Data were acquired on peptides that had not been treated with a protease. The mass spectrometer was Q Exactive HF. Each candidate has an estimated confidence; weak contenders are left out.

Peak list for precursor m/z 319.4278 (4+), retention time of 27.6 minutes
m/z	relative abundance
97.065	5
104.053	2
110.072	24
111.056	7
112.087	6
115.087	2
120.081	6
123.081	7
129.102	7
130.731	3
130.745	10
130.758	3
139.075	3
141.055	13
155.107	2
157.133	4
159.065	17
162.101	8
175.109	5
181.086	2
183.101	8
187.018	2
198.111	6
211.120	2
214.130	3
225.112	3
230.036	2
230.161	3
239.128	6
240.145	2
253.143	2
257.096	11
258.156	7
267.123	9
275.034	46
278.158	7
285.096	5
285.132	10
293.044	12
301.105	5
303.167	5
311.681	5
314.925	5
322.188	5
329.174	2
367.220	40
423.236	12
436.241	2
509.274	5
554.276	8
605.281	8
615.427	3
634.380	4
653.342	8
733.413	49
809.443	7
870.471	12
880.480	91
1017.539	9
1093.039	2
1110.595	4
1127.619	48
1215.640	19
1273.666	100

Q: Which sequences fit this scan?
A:
- RTHARVMTRF (99%)

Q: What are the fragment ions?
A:
322.188	y2
423.236	y3
554.276	y4
653.342	y5
809.443	y6
880.480	y7
1017.539	y8
509.274	y8^2
258.156	b2
198.111	b3^2
311.681	b5^2
240.145	b2-H2O
303.167	b5-NH3^2
230.161	a2
367.220	a3
314.925	precursor-H2O^4
104.053	immonium M
110.072	immonium H
112.087	immonium R-NH3
120.081	immonium F

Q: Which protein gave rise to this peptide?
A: Protein transport protein Sec16A (SEC16A, O15027), residues 1656 to 1665.

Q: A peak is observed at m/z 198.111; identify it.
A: You are looking at b3^2 at m/z 198.111, which corresponds to the first 3 residues (RTH), charge 2+.